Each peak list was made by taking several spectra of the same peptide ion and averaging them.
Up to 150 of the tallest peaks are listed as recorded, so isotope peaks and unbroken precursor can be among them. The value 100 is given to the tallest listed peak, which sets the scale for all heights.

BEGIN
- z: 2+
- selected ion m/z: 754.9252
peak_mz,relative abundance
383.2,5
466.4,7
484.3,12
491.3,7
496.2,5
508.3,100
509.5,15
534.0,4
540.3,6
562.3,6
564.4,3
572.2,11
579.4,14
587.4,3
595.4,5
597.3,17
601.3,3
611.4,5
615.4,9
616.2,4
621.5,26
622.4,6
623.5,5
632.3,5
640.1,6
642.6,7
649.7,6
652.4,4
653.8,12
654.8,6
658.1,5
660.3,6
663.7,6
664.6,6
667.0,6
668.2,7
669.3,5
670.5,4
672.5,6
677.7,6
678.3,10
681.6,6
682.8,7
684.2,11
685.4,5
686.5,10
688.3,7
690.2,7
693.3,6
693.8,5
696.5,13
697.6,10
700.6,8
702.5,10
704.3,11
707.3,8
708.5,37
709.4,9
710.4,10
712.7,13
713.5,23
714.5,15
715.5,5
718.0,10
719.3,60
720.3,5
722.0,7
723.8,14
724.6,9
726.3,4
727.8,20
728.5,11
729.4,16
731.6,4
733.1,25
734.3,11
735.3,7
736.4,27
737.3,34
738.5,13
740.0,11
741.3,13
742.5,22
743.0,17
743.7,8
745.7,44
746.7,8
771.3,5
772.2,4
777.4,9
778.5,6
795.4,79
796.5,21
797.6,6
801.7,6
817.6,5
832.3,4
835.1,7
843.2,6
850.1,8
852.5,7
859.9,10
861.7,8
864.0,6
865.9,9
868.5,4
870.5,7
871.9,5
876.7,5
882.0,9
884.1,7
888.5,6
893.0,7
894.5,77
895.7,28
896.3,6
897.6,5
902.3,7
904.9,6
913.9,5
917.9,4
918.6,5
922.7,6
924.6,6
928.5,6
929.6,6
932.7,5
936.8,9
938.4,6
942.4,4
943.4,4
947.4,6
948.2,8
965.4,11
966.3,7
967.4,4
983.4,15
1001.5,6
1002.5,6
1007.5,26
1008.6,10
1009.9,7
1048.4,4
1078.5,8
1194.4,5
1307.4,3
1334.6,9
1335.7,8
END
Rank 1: TTLDAIVSSLPVHR
Confidence: 99%
Mods: none
Bond coverage: 7 of 13
Protein match: ATP-dependent RNA helicase dbp4 (dbp4, Q9UTP9)
Organism: Schizosaccharomyces pombe
Marked peaks: {"508.3": "y4", "621.5": "y5", "708.5": "y6", "795.4": "y7", "894.5": "y8", "1007.5": "y9", "615.4": "b6", "888.5": "b9", "1001.5": "b10", "1334.6": "b13", "777.4": "y7-H2O", "484.3": "b5-H2O", "870.5": "b9-H2O", "983.4": "b10-H2O", "587.4": "a6", "597.3": "b6-H2O or y11++", "745.7": "precursor-H2O++", "622.4": "y5 13C", "709.4": "y6 13C", "796.5": "y7 13C", "1008.6": "y9 13C", "1335.7": "b13 13C"}

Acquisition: The sample was obtained from Schizosaccharomyces pombe. The fragmentation method was CID. Expect fragment mass errors of up to 0.5 m/z.